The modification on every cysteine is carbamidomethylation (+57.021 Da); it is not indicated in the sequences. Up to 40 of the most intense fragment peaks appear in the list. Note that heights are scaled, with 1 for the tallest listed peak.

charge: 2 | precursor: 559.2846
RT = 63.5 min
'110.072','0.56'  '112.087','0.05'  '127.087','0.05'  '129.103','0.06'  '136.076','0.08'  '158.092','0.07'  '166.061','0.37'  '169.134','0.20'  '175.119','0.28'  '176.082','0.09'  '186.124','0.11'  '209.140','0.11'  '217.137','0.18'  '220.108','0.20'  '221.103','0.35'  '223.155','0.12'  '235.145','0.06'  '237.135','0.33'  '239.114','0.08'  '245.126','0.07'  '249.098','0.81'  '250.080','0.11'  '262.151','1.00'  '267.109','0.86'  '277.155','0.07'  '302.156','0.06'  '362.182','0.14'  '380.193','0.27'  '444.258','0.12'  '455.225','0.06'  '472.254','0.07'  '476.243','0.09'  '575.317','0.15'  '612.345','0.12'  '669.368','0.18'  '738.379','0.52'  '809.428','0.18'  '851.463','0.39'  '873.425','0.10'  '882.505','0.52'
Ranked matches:
#1 EHIYVVDSR: 99%
Modified residues: none | Elemental formula: C49H76N14O16 | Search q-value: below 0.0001 | Species: Bordetella bronchiseptica | Observed mass: 1116.555 Da | Order not fixed by the main ion series: E1-H2, V6-D7
What each peak is: 110.072 (Imm-H), 112.087 (Imm-R-NH3), 136.076 (Imm-Y), 158.092 (y1-NH3), 175.119 (y1), 239.114 (a2), 245.126 (y2-NH3), 249.098 (b2-H2O), 262.151 (y2), 267.109 (b2), 277.155 (internal IY), 362.182 (b3-H2O), 380.193 (b3), 476.243 (y4), 575.317 (y5), 738.379 (y6), 851.463 (y7)

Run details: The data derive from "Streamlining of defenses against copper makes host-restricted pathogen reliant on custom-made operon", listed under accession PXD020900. The analysed material came from Bordetella bronchiseptica. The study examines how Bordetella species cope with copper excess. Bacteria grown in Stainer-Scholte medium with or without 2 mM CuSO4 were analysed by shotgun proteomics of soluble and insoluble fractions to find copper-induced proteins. Sample details: material: cells; medium: Stainer-Scholte medium. Proteolysis: trypsin. Acquisition was done on Q Exactive.